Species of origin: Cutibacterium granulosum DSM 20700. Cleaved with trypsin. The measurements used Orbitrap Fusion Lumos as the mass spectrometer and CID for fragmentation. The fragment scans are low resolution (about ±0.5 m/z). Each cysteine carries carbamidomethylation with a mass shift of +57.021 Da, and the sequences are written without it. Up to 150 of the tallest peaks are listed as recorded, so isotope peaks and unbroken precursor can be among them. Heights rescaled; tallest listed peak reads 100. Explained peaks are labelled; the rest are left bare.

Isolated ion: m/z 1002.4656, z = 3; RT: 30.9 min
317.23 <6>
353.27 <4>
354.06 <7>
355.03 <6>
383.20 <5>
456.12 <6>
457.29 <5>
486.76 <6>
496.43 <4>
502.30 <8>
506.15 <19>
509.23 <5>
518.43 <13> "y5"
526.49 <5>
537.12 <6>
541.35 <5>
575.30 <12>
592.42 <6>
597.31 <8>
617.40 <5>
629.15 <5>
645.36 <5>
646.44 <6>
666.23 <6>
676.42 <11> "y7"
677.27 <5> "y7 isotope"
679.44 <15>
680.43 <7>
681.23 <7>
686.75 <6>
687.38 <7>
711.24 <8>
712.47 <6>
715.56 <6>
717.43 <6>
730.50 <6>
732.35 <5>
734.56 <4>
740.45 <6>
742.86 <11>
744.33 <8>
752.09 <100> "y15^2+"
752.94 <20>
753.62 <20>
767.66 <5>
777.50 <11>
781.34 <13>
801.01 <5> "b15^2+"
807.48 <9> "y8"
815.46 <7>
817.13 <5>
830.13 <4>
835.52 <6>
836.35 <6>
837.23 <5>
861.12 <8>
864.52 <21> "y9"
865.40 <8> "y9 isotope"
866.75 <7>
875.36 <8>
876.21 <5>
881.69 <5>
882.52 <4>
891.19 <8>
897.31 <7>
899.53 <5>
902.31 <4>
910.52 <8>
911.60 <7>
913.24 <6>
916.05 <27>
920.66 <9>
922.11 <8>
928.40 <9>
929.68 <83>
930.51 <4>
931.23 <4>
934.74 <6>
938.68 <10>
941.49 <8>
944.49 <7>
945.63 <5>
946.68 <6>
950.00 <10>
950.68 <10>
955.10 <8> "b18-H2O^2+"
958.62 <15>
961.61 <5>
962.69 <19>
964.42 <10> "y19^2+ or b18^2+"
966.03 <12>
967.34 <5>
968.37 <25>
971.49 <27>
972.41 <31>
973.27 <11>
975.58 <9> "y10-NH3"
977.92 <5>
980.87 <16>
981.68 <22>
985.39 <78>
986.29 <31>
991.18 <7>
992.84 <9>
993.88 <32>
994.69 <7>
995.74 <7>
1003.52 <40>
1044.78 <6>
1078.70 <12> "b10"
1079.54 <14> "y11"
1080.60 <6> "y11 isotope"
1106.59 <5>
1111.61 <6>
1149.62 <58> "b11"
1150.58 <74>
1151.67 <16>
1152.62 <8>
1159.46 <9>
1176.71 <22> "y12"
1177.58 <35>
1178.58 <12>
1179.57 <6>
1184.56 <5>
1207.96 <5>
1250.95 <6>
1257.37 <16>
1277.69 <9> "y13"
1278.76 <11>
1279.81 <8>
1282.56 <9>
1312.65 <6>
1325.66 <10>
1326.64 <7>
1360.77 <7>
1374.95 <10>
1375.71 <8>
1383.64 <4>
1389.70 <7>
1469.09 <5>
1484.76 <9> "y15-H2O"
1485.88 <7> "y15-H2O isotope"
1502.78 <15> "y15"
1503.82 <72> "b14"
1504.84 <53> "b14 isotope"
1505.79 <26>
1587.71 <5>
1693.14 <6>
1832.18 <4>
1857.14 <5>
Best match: ADYRPGTDTTAPQEPQTPSQGMTGQAGSR [0.99]
Mods: none | Elemental formula: C122H193N39O48S | Theoretical neutral mass: 3004.3581 Da | Explained intensity: 25% | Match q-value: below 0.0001 | Precursor neutral mass: 3004.375 Da | Residues the ladder does not order: A1-T10, P12-E14, S19-Q20, T23-G24, Q25-R29